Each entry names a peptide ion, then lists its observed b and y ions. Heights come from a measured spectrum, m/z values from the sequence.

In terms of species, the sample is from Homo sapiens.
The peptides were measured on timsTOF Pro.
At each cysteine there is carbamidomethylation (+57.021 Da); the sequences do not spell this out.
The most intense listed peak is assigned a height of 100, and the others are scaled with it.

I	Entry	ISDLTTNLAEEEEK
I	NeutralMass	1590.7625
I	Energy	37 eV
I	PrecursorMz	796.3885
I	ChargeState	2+
mass/charge,Abundance [%],Ion
276.155,24,y2
316.150,39,b3
405.198,24,y3
429.234,38,b4
530.282,38,b5
534.241,18,y4
631.330,8,b6
663.283,100,y5
734.320,86,y6
745.373,34,b7
847.404,52,y7
858.457,37,b8
929.494,14,b9
961.447,19,y8
1058.536,20,b10
1062.495,72,y9
1163.543,40,y10
1276.627,28,y11
1391.654,22,y12
1478.686,20,y13

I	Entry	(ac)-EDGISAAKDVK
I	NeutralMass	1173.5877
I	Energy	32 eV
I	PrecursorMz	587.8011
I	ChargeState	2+
mass/charge,Abundance [%],Ion
246.181,45,y2
287.087,59,b2
344.109,55,b3
560.340,42,y5
718.409,100,y7
814.394,43,b8
831.493,28,y8
888.515,38,y9
929.421,34,b9

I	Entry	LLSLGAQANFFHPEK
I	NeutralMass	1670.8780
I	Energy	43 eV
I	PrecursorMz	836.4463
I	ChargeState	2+
mass/charge,Abundance [%],Ion
314.207,45,b3
373.208,41,y3
484.313,100,b5
510.267,89,y4
657.336,31,y5
754.446,19,b8
804.404,37,y6
918.447,13,y7
989.484,19,y8
1015.557,53,b10
1117.542,48,y9
1188.580,31,y10
1245.601,63,y11
1299.684,46,b12
1358.685,31,y12
1445.717,53,y13

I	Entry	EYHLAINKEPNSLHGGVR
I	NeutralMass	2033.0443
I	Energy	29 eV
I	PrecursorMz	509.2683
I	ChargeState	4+
mass/charge,Abundance [%],Ion
331.209,30,y3
388.230,41,y4
420.228,76,y8 2+
430.172,77,b3
468.754,85,y9 2+
485.261,3,b8 2+
525.289,100,y5
533.275,24,y10 2+
543.256,58,b4
614.293,55,b5
638.373,37,y6
654.344,18,y12 2+
725.405,48,y7
727.377,28,b6
839.448,38,y8
841.420,17,b7
852.429,25,b15 2+
936.501,23,y9
1065.544,39,y10

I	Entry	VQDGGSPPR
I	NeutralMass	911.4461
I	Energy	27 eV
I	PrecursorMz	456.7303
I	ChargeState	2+
mass/charge,Abundance [%],Ion
369.224,98,y3
513.278,100,y5
544.236,84,b6
570.299,7,y6
641.289,62,b7
685.326,76,y7
813.385,73,y8